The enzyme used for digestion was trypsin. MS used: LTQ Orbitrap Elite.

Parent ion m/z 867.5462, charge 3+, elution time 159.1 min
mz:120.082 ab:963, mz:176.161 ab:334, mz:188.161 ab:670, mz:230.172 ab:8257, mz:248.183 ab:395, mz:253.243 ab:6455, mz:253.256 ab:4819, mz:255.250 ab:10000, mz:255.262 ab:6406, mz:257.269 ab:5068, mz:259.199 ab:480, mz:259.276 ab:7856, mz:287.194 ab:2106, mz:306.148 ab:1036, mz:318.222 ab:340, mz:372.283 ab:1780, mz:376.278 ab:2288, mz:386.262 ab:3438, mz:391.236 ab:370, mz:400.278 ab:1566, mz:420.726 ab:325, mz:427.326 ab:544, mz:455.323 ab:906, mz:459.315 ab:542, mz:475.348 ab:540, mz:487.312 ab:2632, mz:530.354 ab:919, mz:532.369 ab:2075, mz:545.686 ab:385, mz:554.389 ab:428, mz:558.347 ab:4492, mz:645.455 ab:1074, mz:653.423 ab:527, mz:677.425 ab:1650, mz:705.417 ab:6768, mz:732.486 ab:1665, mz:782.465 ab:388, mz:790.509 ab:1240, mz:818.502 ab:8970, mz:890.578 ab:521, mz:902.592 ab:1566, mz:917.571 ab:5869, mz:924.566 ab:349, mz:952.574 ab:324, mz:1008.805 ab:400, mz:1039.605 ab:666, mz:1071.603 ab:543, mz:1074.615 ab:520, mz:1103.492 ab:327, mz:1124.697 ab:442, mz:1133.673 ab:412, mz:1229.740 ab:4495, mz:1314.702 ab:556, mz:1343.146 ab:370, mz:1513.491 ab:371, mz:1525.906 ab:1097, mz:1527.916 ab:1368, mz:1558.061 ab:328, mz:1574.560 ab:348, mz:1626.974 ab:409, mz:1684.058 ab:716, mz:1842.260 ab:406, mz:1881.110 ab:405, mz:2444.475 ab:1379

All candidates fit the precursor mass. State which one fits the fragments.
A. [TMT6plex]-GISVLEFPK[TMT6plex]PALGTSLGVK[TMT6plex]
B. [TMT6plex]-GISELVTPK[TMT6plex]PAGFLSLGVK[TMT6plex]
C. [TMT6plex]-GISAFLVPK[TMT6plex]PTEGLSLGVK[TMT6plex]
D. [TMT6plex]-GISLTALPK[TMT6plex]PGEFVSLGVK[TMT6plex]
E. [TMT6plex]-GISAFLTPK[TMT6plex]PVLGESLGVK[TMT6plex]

Option C.

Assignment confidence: almost certain
Interpreted peaks: 818.50 b6+, 230.17 whole tag, 705.42 b5+, 917.57 b7+, 1229.74 y10+, 558.35 b4+, 487.31 b3+, 376.28 y1+, 287.19 b1+, 532.37 y3+, 372.28 a2+, 732.49 y5+, 677.43 a5+, 400.28 b2+, 902.59 y7+, 790.51 a6+, 645.46 y4+, 306.15 SAF internal, 120.08 imm. F, 530.35 a4+, 455.32 PK[TMT6plex] internal, 1684.06 y12+, 427.33 PK[TMT6plex]-CO internal, 459.32 a3+, 475.35 y2+, 653.42 PK[TMT6plex]PT internal, 259.20 a1+, 554.39 VPK[TMT6plex] internal, 782.47 PK[TMT6plex]PTE internal